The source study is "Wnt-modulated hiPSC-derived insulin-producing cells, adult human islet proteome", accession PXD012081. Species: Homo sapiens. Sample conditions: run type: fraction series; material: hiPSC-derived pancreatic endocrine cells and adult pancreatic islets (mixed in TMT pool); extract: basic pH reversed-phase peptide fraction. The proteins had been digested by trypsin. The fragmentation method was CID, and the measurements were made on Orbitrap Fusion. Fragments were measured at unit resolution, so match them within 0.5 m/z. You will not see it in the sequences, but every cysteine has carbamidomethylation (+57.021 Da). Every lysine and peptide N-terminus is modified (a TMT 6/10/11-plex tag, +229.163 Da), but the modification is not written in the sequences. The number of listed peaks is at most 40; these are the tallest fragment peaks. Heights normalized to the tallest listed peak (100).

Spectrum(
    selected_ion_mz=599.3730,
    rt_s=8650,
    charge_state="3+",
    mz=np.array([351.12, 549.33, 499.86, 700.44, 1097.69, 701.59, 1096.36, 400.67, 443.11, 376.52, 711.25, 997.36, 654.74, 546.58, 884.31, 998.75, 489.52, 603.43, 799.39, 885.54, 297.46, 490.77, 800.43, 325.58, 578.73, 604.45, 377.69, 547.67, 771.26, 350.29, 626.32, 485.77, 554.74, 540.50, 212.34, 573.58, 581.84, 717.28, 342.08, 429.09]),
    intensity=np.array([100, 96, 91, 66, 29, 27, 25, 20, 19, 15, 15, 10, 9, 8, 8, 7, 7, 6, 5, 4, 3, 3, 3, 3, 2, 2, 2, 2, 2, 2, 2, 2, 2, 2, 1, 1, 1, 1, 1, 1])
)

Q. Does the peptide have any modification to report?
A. No, there is none to report.

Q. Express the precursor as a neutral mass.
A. M = (m/z − 1.00728) × 3 = 1795.097 Da.

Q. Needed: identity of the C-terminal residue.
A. Lysine (K).

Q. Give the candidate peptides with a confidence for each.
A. QIGENLIVPGGIK
Confidence in the match: confident

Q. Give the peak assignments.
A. y1+ = 376.52, y2+ = 489.52, y3+ = 546.58, y4+ = 603.43, y5+ = 700.44, y5++ = 351.12, y6+ = 799.39, y6++ = 400.67, b6+ = 884.31, b7+ = 997.36, b8+ = 1096.36, b8++ = 549.33, b6++ or a2+ = 443.11, b11++ or y11-H2O++ = 654.74, b12++ or y12-H2O++ = 711.25, y1+ isotope = 377.69, y3+ isotope = 547.67, y4+ isotope = 604.45, y5+ isotope = 701.59, y6+ isotope = 800.43

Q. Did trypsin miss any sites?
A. No site was missed.

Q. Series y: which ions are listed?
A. y1, y2, y3, y4, y5 and y6.

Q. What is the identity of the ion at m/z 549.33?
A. Ion: b8++. m/z: 549.33. Corresponds to the first 8 residues (QIGENLIV), charge 2+.